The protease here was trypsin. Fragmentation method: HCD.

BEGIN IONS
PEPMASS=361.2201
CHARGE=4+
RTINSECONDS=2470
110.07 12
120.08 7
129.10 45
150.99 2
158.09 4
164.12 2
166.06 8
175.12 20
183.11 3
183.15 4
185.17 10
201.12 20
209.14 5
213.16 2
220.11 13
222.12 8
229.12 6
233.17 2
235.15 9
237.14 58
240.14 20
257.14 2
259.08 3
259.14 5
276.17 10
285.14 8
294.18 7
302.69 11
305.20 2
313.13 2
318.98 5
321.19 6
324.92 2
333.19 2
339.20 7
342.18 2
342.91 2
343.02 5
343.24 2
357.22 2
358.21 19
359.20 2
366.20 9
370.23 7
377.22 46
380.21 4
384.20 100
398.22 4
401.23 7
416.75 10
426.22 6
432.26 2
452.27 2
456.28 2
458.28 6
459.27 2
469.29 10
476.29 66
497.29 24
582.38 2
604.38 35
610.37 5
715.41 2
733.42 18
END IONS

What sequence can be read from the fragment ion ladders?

A precursor at m/z 361.2201 with charge 4+ means a neutral mass of 1440.851 Da.

We read the y series from the C-terminus, starting from water plus a proton (19.018):
y1 175.12: +156.10 = R
y2 276.17: +101.05 = T
y3 377.22: +101.05 = T
y4 476.29: +99.07 = V
y5 604.38: +128.09 = K
y6 733.42: +129.04 = E
Whole peptide (MH+) minus the last y ion: 708.44 = a gap, left open

b ions read from the N-terminal end; the starting point is a proton (1.007):
b2 237.14: +236.13 = a gap, perhaps H + V
b3 384.20: +147.06 = F
b4 497.29: +113.09 = L/I
b5 610.37: +113.08 = L/I

Between the cleavages of b 610.37 and y 733.42, by the precursor mass: 99.08 = V

So far the sequence reads [236.13]FLLVEKVTTR, with masses in place of the unread parts. L = Leu or Ile.

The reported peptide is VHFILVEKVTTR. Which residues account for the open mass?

236.13: VH, 236.127 by calculation
Peptide mass: 1440.845 Da (calculated).

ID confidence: high, 99%
Matched peaks: 110.07 is imm. H, 120.08 is imm. F, 158.09 is y1-17, 175.12 is y1, 183.11 is internal VT-18, 185.17 is internal LV-28, 201.12 is internal VT, 209.14 is a2, 213.16 is internal LV, 229.12 is internal VE, 237.14 is b2, 257.14 is internal HF-28, 259.14 is y2-17, 276.17 is y2, 285.14 is internal HF, 294.18 is y5-17^2+, 302.69 is y5^2+, 339.20 is internal VEK-18, 357.22 is internal VEK, 358.21 is y6-18^2+, 359.20 is y3-18, 366.20 is b3-18, 377.22 is y3, 384.20 is b3, 398.22 is internal HFI, 416.75 is y7^2+, 456.28 is internal VEKV, 458.28 is y4-18, 469.29 is a4, 476.29 is y4, 497.29 is b4, 582.38 is a5, 604.38 is y5, 610.37 is b5, 715.41 is y6-18, 733.42 is y6